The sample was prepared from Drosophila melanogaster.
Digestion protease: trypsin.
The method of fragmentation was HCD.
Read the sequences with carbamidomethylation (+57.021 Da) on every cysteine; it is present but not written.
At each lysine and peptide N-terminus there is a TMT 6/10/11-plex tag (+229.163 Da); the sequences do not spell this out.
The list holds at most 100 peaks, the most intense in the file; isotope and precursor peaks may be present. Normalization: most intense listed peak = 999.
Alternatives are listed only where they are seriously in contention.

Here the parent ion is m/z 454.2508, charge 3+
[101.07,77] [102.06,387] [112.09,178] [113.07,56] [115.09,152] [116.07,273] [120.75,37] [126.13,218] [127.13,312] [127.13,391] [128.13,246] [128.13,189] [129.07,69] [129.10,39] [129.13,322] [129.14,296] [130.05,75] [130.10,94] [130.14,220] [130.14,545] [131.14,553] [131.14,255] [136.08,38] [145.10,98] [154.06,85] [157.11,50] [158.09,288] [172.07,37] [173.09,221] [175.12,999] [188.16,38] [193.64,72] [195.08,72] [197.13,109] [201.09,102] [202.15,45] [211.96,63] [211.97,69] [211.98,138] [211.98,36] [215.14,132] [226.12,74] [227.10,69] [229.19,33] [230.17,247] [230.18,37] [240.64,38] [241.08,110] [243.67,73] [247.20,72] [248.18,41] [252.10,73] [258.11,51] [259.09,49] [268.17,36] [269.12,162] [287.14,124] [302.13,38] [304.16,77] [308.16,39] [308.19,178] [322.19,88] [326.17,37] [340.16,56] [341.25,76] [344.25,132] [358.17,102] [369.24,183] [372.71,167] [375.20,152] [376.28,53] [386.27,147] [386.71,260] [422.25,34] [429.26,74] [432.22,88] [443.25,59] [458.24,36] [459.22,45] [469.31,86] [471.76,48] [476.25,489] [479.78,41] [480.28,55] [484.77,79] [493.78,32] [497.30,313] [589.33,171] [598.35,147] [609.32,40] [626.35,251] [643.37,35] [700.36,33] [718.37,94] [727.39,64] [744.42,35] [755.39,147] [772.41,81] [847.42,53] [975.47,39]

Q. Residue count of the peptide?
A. The peptide is 9 residues long.

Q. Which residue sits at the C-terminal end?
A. Arginine, i.e. R.

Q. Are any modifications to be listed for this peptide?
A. No reportable modification.

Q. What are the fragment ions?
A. 175.12 is y(1), 304.16 is y(2), 375.20 is y(3), 476.25 is y(4), 589.33 is y(5), 718.37 is y(6), 847.42 is y(7), 975.47 is y(8), 386.27 is b(1), 193.64 is b(1) 2+, 643.37 is b(3), 322.19 is b(3) 2+, 772.41 is b(4), 386.71 is b(4) 2+, 443.25 is b(5) 2+, 493.78 is b(6) 2+, 157.11 is y(1)-H2O, 158.09 is y(1)-NH3, 287.14 is y(2)-NH3, 358.17 is y(3)-NH3, 458.24 is y(4)-H2O, 459.22 is y(4)-NH3, 700.36 is y(6)-H2O, 497.30 is b(2)-NH3, 626.35 is b(3)-NH3, 755.39 is b(4)-NH3, 484.77 is b(6)-H2O 2+, 744.42 is a(4), 145.10 is internal TA-CO, 173.09 is internal TA, 197.13 is internal IT-H2O, 201.09 is internal AE, 215.14 is internal IT, 241.08 is internal EE-H2O, 258.11 is internal QE, 259.09 is internal EE, 302.13 is internal TAE, 101.07 is Q immonium, 102.06 is E immonium, 112.09 is R-NH3 immonium, 230.17 is intact tag, 126.13 is tag reporter, 127.13 is tag reporter, 127.13 is tag reporter, 128.13 is tag reporter, 128.13 is tag reporter, 129.13 is tag reporter, 129.14 is tag reporter, 130.14 is tag reporter, 130.14 is tag reporter, 131.14 is tag reporter, 131.14 is tag reporter

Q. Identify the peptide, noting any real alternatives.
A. {"RQEEITAER": "very strong, 99%"}